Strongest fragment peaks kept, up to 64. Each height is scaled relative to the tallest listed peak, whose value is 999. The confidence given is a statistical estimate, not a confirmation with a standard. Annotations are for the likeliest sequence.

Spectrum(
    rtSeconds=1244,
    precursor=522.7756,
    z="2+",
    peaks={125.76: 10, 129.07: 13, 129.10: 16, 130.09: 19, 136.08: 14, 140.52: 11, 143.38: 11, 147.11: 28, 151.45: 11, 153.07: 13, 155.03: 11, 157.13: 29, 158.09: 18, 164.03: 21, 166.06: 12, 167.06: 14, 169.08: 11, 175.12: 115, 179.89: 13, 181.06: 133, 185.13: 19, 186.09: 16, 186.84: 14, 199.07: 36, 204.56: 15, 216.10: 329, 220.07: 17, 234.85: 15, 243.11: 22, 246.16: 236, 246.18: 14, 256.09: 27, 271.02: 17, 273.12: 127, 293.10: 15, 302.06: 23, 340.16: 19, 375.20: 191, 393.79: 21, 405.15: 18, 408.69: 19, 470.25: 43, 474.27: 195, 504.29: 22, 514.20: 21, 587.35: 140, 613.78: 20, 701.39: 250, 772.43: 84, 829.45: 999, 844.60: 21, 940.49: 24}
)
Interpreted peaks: int(GA) at 129.07, y1-NH3 at 158.09, y1 at 175.12, int(QG) at 186.09, b2-NH3 at 199.07, b2 at 216.10, int(GAN) at 243.11, y2 at 246.16, b3-NH3 at 256.09, b3 at 273.12, y3 at 375.20, y9-H2O²⁺ at 470.25, y4 at 474.27, y5 at 587.35, y6 at 701.39, y7 at 772.43, y8 at 829.45, y9-NH3 at 940.49
Peptide candidates:
1. SQGANLVEAR - firm, 99%
Elemental formula: C42H73N15O16
Intensity explained: 81%
Bonds covered: 8 of 9
From protein: Tetratricopeptide repeat protein (THSYN_27430, A0A2K8UFP2)
Location: 404-413

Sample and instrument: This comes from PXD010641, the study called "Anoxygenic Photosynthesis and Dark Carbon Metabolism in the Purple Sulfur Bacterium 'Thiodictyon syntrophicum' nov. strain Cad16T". The biological source of the sample is Candidatus Thiodictyon syntrophicum str. Cad16. Purple sulfur bacterium str. Cad16T cultures were incubated in dialysis bags in the Lake Cadagno chemocline for three months. Samples were taken during day (light) and night (dark) to compare the proteome by label-free quantitative proteomics. Sample conditions: strain: Cad16T; genome: GCA_002813775.1; material: cells from in situ dialysis bag culture; medium: autotrophic Pfennig's medium II; setting: Lake Cadagno chemocline, in situ. For digestion, trypsin was used. Measured on Q Exactive (HCD).